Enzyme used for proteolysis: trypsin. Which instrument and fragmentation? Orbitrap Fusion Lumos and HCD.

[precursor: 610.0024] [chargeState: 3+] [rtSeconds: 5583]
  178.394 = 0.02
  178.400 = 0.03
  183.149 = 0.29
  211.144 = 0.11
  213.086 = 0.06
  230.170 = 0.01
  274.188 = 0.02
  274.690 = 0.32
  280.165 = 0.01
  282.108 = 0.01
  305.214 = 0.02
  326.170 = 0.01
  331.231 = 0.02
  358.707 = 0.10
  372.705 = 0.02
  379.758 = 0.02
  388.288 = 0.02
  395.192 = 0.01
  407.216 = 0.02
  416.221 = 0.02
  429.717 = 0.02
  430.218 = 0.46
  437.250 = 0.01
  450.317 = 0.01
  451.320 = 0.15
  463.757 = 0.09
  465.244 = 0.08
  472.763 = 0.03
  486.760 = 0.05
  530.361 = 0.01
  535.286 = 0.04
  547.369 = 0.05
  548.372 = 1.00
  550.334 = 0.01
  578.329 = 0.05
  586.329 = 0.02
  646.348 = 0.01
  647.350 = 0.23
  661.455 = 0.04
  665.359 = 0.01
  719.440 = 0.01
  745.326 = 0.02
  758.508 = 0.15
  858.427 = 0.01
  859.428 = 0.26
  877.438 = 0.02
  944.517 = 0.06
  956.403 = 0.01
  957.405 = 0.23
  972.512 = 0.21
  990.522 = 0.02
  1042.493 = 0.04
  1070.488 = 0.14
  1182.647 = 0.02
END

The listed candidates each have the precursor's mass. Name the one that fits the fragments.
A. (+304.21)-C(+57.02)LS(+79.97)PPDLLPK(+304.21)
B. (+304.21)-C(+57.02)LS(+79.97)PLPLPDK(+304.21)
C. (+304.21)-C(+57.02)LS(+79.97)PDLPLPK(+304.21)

C fits best.

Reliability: very high
Ions assigned:
y2 548.372
y2^2 274.690
int LP-CO 183.149
b5-H3PO4 859.428
b5 957.405
b3-H3PO4 647.350
b6-H3PO4 972.512
y4 758.508
y1 451.320
b6 1070.488
int LP 211.144
b1 465.244
int PD 213.086
b2 578.329
y3 661.455
a6 1042.493
whole tag 305.214
y4^2 379.758
y3^2 331.231
b8-H3PO4 1182.647
b3 745.326
a1 437.250
int PDL 326.170
y2-H2O 530.361
a2 550.334